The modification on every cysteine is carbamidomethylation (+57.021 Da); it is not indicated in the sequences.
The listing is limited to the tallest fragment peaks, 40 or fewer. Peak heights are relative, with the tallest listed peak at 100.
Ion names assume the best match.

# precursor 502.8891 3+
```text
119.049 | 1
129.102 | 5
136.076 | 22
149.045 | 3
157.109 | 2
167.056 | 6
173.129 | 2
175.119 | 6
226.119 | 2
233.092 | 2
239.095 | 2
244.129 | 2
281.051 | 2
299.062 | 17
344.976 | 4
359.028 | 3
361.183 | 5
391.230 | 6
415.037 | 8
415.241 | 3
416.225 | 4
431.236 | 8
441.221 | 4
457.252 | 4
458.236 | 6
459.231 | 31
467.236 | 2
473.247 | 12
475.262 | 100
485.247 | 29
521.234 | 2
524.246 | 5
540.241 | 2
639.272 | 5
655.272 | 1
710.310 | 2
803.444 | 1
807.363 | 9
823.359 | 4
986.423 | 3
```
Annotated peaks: y1+ = 175.119, y3+ = 361.183, y4+ = 524.246, y5+ = 639.272, y6+ = 710.310, y7+ = 823.359, y8+ = 986.423, b4+ = 521.234, y1-H2O+ = 157.109, imm. Y = 136.076
Assignment: YNDKYP(+15.99)ADYADR - moderate, 75%
Precursor neutral mass: 1505.645 Da

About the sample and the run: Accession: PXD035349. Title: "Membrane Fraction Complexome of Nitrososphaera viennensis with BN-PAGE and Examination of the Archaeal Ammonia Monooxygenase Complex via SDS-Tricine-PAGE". Source organism: Nitrososphaera viennensis EN76. Cleaved with trypsin. Note that the instrument was Q Exactive HF. Charge deconvolution was applied to those fragments whose charge was readable.